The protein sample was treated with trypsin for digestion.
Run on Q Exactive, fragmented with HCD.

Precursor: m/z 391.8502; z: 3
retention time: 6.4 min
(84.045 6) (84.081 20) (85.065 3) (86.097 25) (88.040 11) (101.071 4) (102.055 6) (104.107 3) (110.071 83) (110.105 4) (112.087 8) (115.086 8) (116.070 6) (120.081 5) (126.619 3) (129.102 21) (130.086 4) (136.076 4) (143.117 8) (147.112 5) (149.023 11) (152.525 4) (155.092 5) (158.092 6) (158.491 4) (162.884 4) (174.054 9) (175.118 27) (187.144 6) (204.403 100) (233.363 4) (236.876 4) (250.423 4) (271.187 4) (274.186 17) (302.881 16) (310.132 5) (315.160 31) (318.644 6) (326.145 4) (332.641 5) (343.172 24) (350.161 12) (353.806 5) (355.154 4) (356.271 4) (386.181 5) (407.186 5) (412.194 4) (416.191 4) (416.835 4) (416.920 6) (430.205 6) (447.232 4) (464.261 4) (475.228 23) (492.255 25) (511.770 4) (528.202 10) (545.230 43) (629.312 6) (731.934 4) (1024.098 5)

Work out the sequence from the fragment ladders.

At charge 3+, a precursor m/z of 391.8502 gives a neutral mass of 1172.529 Da.

From a start of water plus a proton (19.018), the y ions read from the C-terminal end:
y1 175.118: +156.100 = R
y2 274.186: +99.068 = V
y(n) 492.255: +218.069 = a gap that may be A + M(+15.99), or M + S (this step gives no order)
y(n) 629.312: +137.057 = H
Step from the last y ion to MH+: 544.22 = a gap (residues unknown)

Reading the b ions from the N-terminus, with a proton (1.007) as the start:
b(n) 343.172: +342.165 = a gap that may be R + W (this step gives no order)
b(n) 430.205: +87.033 = S
b(n) 545.230: +115.025 = D

From these steps alone: <gap 342.165>SDH<gap 218.069>VR.

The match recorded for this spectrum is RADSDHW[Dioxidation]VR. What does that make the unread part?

Gap 342.165 -> RAD (342.165)
Gap 218.069 -> W[Dioxidation] (218.069)
The peptide's calculated mass is 1172.532 Da.

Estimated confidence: 0.90
Fragment matches:
- y1 +R, 175.118
- y2 +V, 274.186
- y3 +W[Dioxidation], 492.255
- y4 +H, 629.312
- y4(2+), 315.160
- y6(2+) +SD, 416.191
- b3 +RAD, 343.172
- b4 +S, 430.205
- b5 +D, 545.230
- y1-NH3, 158.092
- y3-NH3, 475.228
- y6-H2O(2+), 407.186
- b3-NH3, 326.145
- b4-H2O, 412.194
- b5-NH3, 528.202
- b6-H2O(2+), 332.641
- imm D, 88.040
- imm H, 110.071
- imm R-NH3, 112.087